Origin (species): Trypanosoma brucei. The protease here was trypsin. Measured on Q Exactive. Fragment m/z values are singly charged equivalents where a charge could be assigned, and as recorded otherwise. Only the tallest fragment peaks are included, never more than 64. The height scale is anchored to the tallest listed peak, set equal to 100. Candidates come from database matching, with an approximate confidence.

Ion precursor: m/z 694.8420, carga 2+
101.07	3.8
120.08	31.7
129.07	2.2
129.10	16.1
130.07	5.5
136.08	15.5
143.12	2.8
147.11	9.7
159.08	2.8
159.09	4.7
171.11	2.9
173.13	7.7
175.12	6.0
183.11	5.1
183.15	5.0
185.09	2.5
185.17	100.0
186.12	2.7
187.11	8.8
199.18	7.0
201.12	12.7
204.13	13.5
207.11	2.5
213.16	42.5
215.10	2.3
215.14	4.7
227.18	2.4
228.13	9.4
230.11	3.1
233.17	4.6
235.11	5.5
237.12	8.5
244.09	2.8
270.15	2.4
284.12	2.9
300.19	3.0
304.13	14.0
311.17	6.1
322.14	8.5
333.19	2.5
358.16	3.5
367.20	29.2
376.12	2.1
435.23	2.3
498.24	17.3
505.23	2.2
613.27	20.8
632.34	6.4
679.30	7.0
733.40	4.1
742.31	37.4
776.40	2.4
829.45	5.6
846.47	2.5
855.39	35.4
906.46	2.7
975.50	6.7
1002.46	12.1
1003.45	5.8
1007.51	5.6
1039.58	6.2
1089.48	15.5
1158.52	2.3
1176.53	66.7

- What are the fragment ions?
  120.08 -> immonium F | 129.10 -> y1-H2O+ | 136.08 -> immonium Y | 147.11 -> y1+ | 173.13 -> LS-CO internal | 183.11 -> LS-H2O internal | 185.17 -> a2+ | 186.12 -> y2-H2O+ | 187.11 -> y2-NH3+ | 201.12 -> LS internal | 204.13 -> y2+ | 207.11 -> SF-CO internal | 213.16 -> b2+ | 235.11 -> SF internal | 300.19 -> b3+ | 304.13 -> SSF-H2O internal | 322.14 -> SSF internal | 358.16 -> IED internal | 367.20 -> y3+ | 376.12 -> EDM internal | 435.23 -> LSSF internal | 498.24 -> y4+ | 505.23 -> FIED internal | 613.27 -> y5+ | 742.31 -> y6+ | 855.39 -> y7+ | 1002.46 -> y8+ | 1089.48 -> y9+ | 1158.52 -> y10-H2O+ | 1176.53 -> y10+

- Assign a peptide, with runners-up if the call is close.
  1. VLSSFIEDMYGK (0.99)

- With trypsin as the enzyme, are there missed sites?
  Count: 0.

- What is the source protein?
  Histone H2B (Tb11.02.5250, Q384T0), residues 71 to 82.